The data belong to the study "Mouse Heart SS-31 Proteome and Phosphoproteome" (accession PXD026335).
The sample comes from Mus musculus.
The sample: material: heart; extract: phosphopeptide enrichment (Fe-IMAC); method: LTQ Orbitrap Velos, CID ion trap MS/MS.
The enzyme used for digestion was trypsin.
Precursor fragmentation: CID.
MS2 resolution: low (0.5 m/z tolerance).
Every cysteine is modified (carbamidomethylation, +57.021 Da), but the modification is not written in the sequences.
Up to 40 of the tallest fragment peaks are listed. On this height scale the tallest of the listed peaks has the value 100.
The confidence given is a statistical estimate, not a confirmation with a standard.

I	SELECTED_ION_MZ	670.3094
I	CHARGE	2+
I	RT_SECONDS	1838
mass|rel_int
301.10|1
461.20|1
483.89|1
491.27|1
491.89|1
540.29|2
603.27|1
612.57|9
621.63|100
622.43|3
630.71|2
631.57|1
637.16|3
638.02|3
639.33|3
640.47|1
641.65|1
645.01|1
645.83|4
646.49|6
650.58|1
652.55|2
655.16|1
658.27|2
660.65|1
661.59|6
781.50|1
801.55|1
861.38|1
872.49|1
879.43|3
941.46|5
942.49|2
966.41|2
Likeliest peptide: MELSPSRAS[Phospho]PGK (confidence 0.98)
PTMs: phosphorylation on S9
Mass error: +2.9 ppm
Bond coverage: 1 of 11
Taxon: Mus musculus
Residues the ladder does not order: M1-S4, P5-K12
Annotated peaks: {"621.63": "p-H3PO4^2", "781.50": "y8-H3PO4", "879.43": "y8", "941.46": "b9-H3PO4", "942.49": "b9-H3PO4 isotope"}